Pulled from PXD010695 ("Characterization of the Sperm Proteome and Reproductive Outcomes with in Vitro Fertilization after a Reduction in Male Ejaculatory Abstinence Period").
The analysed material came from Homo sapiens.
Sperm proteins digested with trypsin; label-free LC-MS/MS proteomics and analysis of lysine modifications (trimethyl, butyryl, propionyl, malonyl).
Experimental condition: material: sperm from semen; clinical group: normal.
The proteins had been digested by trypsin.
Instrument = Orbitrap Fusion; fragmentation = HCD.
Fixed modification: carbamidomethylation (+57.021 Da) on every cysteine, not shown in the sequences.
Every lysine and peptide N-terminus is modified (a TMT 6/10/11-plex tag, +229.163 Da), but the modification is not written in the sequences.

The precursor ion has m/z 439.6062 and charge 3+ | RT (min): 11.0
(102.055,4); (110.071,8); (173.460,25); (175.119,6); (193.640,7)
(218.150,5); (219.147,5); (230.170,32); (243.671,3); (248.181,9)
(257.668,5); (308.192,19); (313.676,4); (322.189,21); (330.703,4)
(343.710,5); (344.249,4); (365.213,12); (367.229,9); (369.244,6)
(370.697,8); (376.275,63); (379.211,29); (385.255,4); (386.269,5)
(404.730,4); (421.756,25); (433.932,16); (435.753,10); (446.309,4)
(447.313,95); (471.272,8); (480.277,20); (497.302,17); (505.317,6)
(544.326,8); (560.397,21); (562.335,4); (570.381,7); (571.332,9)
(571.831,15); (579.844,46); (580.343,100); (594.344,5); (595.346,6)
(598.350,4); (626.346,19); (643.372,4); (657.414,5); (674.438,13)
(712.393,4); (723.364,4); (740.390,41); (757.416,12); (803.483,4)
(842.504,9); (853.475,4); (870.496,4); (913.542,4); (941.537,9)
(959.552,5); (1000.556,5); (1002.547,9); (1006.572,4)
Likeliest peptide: RQENIAK, 0.99
Modified residues: only the fixed ones
Molecular formula: C51[13C]8H103N15[15N]2O16
Calculated mass: 1315.7978 Da
Precursor error: -0.8 ppm
Share of listed intensity explained: 53%
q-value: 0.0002
Protein: Small integral membrane protein 15 (SMIM15, Q7Z3B0)
Residues: 61-67
Species: Homo sapiens
Ion assignments:
- y1+, 376.28
- y2+, 447.31
- y3+, 560.40
- y4+, 674.44
- y5+, 803.48
- b1+, 386.27
- b1++, 193.64
- b2++, 257.67
- b3+, 643.37
- b3++, 322.19
- b4+, 757.42
- b4++, 379.21
- b5+, 870.50
- b5++, 435.75
- b6+, 941.54
- b6++, 471.27
- y4-NH3+, 657.41
- b2-NH3+, 497.30
- b3-NH3+, 626.35
- b3-NH3++, 313.68
- b4-NH3+, 740.39
- b4-NH3++, 370.70
- b5-NH3+, 853.48
- a5+, 842.50
- a6+, 913.54
- precursor-NH3+++, 433.93
- immonium E, 102.06
- whole tag, 230.17